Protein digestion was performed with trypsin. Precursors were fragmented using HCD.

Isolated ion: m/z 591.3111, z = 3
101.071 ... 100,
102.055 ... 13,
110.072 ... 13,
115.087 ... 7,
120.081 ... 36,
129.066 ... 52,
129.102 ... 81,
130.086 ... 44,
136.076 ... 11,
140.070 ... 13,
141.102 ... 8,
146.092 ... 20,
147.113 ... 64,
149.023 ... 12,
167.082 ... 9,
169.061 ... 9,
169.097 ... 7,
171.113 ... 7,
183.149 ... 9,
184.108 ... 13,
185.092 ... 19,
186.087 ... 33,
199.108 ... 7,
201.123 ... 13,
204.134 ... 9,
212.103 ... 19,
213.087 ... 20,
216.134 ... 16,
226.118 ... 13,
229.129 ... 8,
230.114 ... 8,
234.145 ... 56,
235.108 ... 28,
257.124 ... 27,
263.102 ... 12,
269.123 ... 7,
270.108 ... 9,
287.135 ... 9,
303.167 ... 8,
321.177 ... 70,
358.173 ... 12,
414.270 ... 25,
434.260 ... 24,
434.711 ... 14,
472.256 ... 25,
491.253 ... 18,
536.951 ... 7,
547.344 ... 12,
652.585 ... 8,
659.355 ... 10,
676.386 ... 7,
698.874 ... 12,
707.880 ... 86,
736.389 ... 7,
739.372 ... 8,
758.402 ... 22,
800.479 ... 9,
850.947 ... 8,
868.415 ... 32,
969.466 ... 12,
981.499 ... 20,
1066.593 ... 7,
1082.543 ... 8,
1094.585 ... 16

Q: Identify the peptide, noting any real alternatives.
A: AGQTPQERVEEILSSK (confidence 99%)

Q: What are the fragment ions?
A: a_2 at 101.07 | imm. E at 102.06 | b_2 at 129.07 | y_1-H2O at 129.10 | y_1-NH3 at 130.09 | y_1 at 147.11 | int(TP-CO) at 171.11 | int(GQ) at 186.09 | int(TP) at 199.11 | int(LS) at 201.12 | int(QT-H2O) at 212.10 | y_2-H2O at 216.13 | int(PQ) at 226.12 | a_3 at 229.13 | int(QT) at 230.11 | y_2 at 234.15 | b_3 at 257.12 | int(GQT-H2O) at 269.12 | int(GQT) at 287.14 | y_3-H2O at 303.17 | y_3 at 321.18 | b_4 at 358.17 | y_4 at 434.26 | y_5 at 547.34 | y_11^2 at 659.36 | y_6 at 676.39 | y_12-H2O^2 at 698.87 | y_12^2 at 707.88 | int(PQERVE) at 739.37 | y_13^2 at 758.40 | y_15^2 at 850.95